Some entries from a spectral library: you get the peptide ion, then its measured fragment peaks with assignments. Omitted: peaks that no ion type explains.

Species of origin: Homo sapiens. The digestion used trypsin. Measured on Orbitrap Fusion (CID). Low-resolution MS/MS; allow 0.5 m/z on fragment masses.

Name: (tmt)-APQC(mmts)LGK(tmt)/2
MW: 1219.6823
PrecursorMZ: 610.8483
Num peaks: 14
273.24 168 a1
301.28 442 b1
376.12 31 y1
433.19 141 y2
460.80 130 y6++
498.37 14 a3
526.26 44 b3
546.33 69 y3
675.32 38 b4
695.41 135 y4
760.35 34 a5
823.51 34 y5
845.42 23 b6
920.66 999 y6
Confidence: secure, 99%

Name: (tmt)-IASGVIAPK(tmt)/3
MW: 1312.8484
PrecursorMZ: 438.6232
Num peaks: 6
237.26 477 y2++
376.30 82 y1
421.38 321 b7++
473.35 999 y2
474.27 114 y2 iso1
841.87 194 b7
Confidence: probable, 90%

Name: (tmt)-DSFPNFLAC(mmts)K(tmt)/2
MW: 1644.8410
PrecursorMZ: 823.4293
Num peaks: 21
345.28 199 b1
376.25 193 y1
404.14 128 a2
432.22 341 b2
525.30 319 y2
551.24 347 a3
561.25 169 b3-H2O
579.31 787 b3
596.31 338 y3
709.32 308 y4
790.41 161 b5
814.86 999 precursor-H2O++
856.56 133 y5
909.46 93 a6
937.55 223 b6
1050.57 191 b7
1051.49 74 b7 iso1
1121.57 258 b8
1214.52 105 y8
1270.68 109 b9
1301.68 303 y9
Confidence: secure, 99%

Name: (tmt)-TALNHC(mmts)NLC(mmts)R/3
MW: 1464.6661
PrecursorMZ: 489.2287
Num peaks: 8
383.76 137 b5++
419.31 151 y6++ or y3-H2O
483.60 999 precursor-H2O+++
515.59 96 b7++ or b3
551.24 105 y4
629.38 207 b4
630.34 33 b4 iso1
700.42 228 y5
Confidence: probable, 95%